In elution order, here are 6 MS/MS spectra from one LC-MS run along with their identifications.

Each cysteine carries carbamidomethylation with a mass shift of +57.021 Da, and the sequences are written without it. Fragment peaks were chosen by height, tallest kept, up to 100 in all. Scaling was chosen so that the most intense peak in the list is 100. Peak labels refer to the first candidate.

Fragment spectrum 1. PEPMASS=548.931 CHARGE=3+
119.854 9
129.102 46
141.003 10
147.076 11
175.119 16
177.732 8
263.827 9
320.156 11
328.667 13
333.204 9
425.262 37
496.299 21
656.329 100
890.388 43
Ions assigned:
m/z 175.119: y1
m/z 425.262: y3
m/z 496.299: y4
m/z 656.329: y5
m/z 328.667: y5^2
m/z 890.388: b9
m/z 320.156: y5-NH3^2
m/z 147.076: a2
Suggested sequence: SSTAKDANDVCAHIR (probable)
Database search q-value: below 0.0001

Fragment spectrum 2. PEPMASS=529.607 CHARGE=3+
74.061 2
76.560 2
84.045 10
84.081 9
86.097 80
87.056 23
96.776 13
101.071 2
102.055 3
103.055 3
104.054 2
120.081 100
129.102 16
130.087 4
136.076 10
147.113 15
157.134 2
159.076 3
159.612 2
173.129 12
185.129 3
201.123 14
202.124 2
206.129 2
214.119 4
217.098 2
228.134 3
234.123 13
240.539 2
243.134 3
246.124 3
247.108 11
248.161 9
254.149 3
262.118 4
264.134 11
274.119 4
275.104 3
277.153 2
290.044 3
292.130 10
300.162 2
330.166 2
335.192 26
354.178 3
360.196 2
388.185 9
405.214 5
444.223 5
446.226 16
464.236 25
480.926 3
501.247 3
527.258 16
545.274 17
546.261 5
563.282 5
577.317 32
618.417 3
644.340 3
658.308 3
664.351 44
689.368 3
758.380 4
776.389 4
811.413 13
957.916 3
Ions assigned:
m/z 147.113: y1
m/z 74.061: y1^2
m/z 248.161: y2
m/z 335.192: y3
m/z 464.236: y4
m/z 577.317: y5
m/z 664.351: y6
m/z 811.413: y7
m/z 292.130: b2
m/z 405.214: b3
m/z 563.282: b5
m/z 776.389: b7
m/z 129.102: y1-H2O
m/z 130.087: y1-NH3
m/z 446.226: y4-H2O
m/z 274.119: b2-H2O
m/z 275.104: b2-NH3
m/z 388.185: b3-NH3
m/z 444.223: b4-H2O
m/z 545.274: b5-H2O
m/z 546.261: b5-NH3
m/z 644.340: b6-H2O
m/z 758.380: b7-H2O
m/z 101.071: a1
m/z 264.134: a2
m/z 159.076: internal GT
m/z 173.129: internal TV-CO
m/z 201.123: internal TV
m/z 214.119: internal VN
m/z 234.123: internal NF-CO
m/z 243.134: internal IE
m/z 262.118: internal NF
m/z 277.153: internal YL
m/z 330.166: internal SIE
m/z 84.045: immonium E-H2O
m/z 84.081: immonium K-NH3
m/z 86.097: immonium L/I
m/z 87.056: immonium N
m/z 102.055: immonium E
m/z 120.081: immonium F
m/z 136.076: immonium Y
m/z 202.124: internal TV iso1
Suggested sequence: QYLGTVNFSIESTK (secure)
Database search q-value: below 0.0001

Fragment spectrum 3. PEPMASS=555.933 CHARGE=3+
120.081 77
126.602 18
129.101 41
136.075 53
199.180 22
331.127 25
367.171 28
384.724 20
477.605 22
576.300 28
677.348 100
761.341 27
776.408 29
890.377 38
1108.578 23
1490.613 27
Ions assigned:
m/z 576.300: y5
m/z 677.348: y6
m/z 776.408: y7
m/z 761.341: b8
m/z 890.377: b9
m/z 129.101: y1-H2O
m/z 331.127: internal TND
m/z 120.081: immonium F
m/z 136.075: immonium Y
Suggested sequence: GAGAHGYFEVTNDVTK (probable)
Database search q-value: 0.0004

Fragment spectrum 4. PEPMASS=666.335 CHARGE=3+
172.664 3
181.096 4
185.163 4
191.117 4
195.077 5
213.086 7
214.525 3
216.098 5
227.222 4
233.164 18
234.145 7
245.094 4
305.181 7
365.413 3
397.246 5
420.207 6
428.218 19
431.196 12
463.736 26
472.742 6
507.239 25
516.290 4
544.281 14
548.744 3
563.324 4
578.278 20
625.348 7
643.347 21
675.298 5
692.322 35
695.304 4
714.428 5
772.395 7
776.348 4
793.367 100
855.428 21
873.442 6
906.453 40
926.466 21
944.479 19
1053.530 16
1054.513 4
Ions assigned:
m/z 234.145: y2
m/z 305.181: y3
m/z 420.207: y4
m/z 507.239: y5
m/z 578.278: y6
m/z 692.322: y7
m/z 793.367: y8
m/z 906.453: y9
m/z 1053.530: y10
m/z 245.094: b2
m/z 431.196: b4
m/z 544.281: b5
m/z 643.347: b6
m/z 772.395: b7
m/z 873.442: b8
m/z 944.479: b9
m/z 675.298: y7-NH3
m/z 776.348: y8-NH3
m/z 181.096: b2-CH4SO
m/z 625.348: b6-H2O
m/z 855.428: b8-H2O
m/z 926.466: b9-H2O
m/z 216.098: internal TN
m/z 397.246: internal PSVL
Suggested sequence: M[+15.9949]PSVLVETAFITNASDASK (secure)
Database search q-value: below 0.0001

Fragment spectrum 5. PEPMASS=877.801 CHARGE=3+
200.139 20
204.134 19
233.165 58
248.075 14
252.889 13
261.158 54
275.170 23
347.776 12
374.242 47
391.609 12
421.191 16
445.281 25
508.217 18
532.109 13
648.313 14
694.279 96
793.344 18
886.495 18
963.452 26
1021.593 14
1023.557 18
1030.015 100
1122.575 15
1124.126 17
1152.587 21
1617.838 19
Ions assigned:
m/z 204.134: y2
m/z 275.170: y3
m/z 886.495: y10
m/z 1023.557: y11
m/z 1152.587: y12
m/z 1030.015: y20^2
m/z 261.158: b2
m/z 374.242: b3
m/z 445.281: b4
m/z 1122.575: b21^2
m/z 233.165: a2
m/z 200.139: internal AK
Suggested sequence: FILAKPMDVTTYVEHGVADVGIAGK (probable)
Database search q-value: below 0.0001
Further peaks fit a co-eluting peptide: AVDDLSFDIYKGETLGLVGESGCGK (3+), giving y5 508.217, y7 694.279, y8 793.344, y10 963.452

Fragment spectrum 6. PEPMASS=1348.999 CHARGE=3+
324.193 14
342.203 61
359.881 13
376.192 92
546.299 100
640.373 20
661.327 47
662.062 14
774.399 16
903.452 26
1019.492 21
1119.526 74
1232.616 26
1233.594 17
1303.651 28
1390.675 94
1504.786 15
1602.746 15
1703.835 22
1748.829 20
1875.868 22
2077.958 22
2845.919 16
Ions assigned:
m/z 376.192: y3
m/z 546.299: y5
m/z 661.327: y6
m/z 774.399: y7
m/z 903.452: y8
m/z 1119.526: y10
m/z 1232.616: y11
m/z 1303.651: y12
m/z 1390.675: y13
m/z 1875.868: y17
m/z 342.203: b3
m/z 640.373: b6
m/z 324.193: b3-H2O
Suggested sequence: ELVVQAGNTGTQDKATDLQSIQDEISALTDEIDGISNR (probable)
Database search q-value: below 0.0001

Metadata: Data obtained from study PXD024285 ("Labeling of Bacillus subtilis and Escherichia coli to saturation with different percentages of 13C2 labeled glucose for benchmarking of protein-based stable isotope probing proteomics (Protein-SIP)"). The study covers Escherichia coli and Bacillus subtilis subsp. subtilis 6051-HGW. The sample: strain: ATCC 6051; material: cells; medium: Bacillus minimal medium with glucose; treatment: glucose-2-13C labeling; dose: 0% 13C2 glucose (natural abundance). Peptides were produced with trypsin as the protease. Precursors were fragmented using HCD; instrument: Q Exactive Plus.